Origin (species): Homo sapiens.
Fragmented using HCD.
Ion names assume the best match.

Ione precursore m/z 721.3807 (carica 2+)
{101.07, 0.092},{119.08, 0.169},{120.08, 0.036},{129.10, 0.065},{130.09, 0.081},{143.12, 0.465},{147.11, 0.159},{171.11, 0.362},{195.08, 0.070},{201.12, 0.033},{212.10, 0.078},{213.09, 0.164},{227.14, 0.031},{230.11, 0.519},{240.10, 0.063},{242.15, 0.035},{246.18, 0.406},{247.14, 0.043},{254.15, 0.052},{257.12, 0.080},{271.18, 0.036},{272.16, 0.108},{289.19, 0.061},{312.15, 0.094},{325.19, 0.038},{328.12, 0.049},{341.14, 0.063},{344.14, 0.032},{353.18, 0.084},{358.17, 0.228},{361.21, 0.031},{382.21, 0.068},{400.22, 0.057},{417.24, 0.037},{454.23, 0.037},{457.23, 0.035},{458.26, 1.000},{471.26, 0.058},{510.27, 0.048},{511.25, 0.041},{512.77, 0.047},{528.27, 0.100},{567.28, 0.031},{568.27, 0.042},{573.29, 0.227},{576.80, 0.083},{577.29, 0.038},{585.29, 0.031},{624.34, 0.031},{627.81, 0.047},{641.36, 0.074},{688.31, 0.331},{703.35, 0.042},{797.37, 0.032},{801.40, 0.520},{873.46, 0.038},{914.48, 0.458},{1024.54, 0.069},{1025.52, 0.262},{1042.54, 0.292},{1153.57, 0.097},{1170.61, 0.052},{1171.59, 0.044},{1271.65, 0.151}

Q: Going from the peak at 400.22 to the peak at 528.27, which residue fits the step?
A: The peaks are 128.05 apart, matching glutamine (Q) with residue mass 128.06.

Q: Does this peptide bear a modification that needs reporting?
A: None.

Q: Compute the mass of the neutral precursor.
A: First m/z − 1.00728, then × 2: 1440.747 Da.

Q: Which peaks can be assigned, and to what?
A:
147.11 y1
246.18 y2
361.21 y3
458.26 y4
573.29 y5
688.31 y6
801.40 y7
914.48 y8
1042.54 y9
1170.61 y10
1271.65 y11
171.11 b2
272.16 b3
400.22 b4
528.27 b5
641.36 b6
129.10 y1-H2O
130.09 y1-NH3
1024.54 y9-H2O
1025.52 y9-NH3
512.77 y9-H2O^2+
1153.57 y10-NH3
576.80 y10-H2O^2+
577.29 y10-NH3^2+
627.81 y11-NH3^2+
254.15 b3-H2O
382.21 b4-H2O
510.27 b5-H2O
511.25 b5-NH3
624.34 b6-NH3
143.12 a2
201.12 internal VT
212.10 internal TQ-H2O
213.09 internal DP
230.11 internal TQ
242.15 internal QL
257.12 internal QQ
312.15 internal PDV
328.12 internal DDP
344.14 internal LDD
358.17 internal TQQ
457.23 internal LLDD
471.26 internal TQQL
101.07 imm. Q

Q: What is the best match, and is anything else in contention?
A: AVTQQLLDDPDVK
Match probability: 0.99

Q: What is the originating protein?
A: Arylacetamide deacetylase (AADAC, P22760), residues 197 to 209.

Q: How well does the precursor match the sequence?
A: Referenced to the computed m/z of 721.3803, the error is +0.6 ppm.

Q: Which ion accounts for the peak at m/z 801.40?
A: m/z 801.40 is identified as y7, representing the last 7 residues (LDDPDVK), charge 1+.